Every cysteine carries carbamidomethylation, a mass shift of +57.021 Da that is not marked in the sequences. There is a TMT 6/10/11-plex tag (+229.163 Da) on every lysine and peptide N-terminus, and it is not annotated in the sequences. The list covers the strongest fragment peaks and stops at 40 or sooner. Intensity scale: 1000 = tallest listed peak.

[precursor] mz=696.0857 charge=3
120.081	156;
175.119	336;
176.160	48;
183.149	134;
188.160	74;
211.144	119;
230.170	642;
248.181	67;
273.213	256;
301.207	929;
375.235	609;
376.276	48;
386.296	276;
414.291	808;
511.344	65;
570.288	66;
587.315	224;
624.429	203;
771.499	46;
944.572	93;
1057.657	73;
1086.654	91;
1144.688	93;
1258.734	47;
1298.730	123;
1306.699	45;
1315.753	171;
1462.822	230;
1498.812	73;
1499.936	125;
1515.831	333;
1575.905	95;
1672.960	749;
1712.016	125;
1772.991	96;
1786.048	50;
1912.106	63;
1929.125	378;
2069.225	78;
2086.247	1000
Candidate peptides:
- AIPLFGNSLKPDSLR (prob. 0.99)
Mods: only the fixed ones | Molecular formula: C90[13C]8H162N22[15N]2O25 | Mass error: +0.0 ppm | Intensity explained: 85% | Bonds covered: 12 of 14 | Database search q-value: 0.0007 | Neutral mass: 2085.235 Da | Residues the ladder does not order: P11-D12, S13-L14
Matched peaks: parent at 2086.247 | b1 at 301.207 | b2 at 414.291 | y13 at 1672.960 | tag ion at 230.170 | y3 at 375.235 | y1 at 175.119 | a2 at 386.296 | a1 at 273.213 | y11 at 1462.822 | y5 at 587.315 | b4 at 624.429 | y10 at 1315.753 | imm. F at 120.081 | int. IP-CO at 183.149 | b12 at 1712.016 | b10 at 1499.936 | y10-NH3 at 1298.730 | int. IP at 211.144 | y12 at 1575.905 | y6 at 944.572 | y8 at 1144.688 | y7 at 1057.657 | y5-NH3 at 570.288 | b3 at 511.344 | y14 at 1786.048 | y9 at 1258.734 | b5 at 771.499

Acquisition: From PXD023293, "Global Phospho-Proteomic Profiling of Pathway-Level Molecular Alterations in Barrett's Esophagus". This sample is of Homo sapiens origin. Sample conditions: material: esophageal biopsy; multiplexed: Barrett's esophagus, paired adjacent normal and non-Barrett's control biopsies. enzyme=trypsin. The mass spectrometer used for acquisition was Q Exactive HF-X. Charge deconvolution was applied to those fragments whose charge was readable.